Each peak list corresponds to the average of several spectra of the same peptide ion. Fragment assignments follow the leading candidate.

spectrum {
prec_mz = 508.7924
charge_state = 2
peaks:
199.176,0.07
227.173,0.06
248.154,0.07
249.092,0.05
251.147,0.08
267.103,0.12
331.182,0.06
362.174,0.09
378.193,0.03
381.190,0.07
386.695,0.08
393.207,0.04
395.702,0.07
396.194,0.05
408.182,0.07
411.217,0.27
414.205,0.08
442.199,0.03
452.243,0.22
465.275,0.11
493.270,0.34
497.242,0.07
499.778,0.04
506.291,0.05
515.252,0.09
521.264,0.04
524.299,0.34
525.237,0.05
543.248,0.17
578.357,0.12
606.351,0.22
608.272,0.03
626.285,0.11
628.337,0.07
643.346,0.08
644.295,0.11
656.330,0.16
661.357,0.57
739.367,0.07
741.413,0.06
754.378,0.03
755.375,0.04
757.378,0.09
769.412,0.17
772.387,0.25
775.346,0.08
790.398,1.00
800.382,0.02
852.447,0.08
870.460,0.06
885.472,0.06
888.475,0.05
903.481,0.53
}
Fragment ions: 248.154 (y2 +TK) | 411.217 (y3 +Y) | 524.299 (y4 +L) | 661.357 (y5 +H) | 331.182 (y5 2+) | 790.398 (y6 +E) | 395.702 (y6 2+) | 903.481 (y7 +L) | 452.243 (y7 2+) | 227.173 (b2 +LL) | 493.270 (b4 +EH) | 606.351 (b5 +L) | 769.412 (b6 +Y) | 870.460 (b7 +T) | 393.207 (y3-H2O) | 506.291 (y4-H2O) | 643.346 (y5-H2O) | 772.387 (y6-H2O) | 386.695 (y6-H2O 2+) | 885.472 (y7-H2O) | 852.447 (b7-H2O) | 199.176 (a2) | 465.275 (a4) | 578.357 (a5) | 741.413 (a6) | 499.778 (precursor-H2O 2+) | 249.092 (int(EH-H2O)) | 251.147 (int(HL)) | 267.103 (int(EH)) | 378.193 (int(LYT)) | 414.205 (int(HLY)) | 515.252 (int(HLYT)) | 543.248 (int(EHLY))
Interpretation: LLEHLYTK
Confidence: 99%
Modifications: none
Elemental formula: C48H77N11O13
Calculated monoisotopic mass: 1015.5702 Da
Share of listed intensity explained: 81%
Backbone bonds with an ion: 7 of 7
Order not fixed by the main ion series: none

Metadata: Material from Zea mays was analysed. Tandem mass spectra were obtained by CID.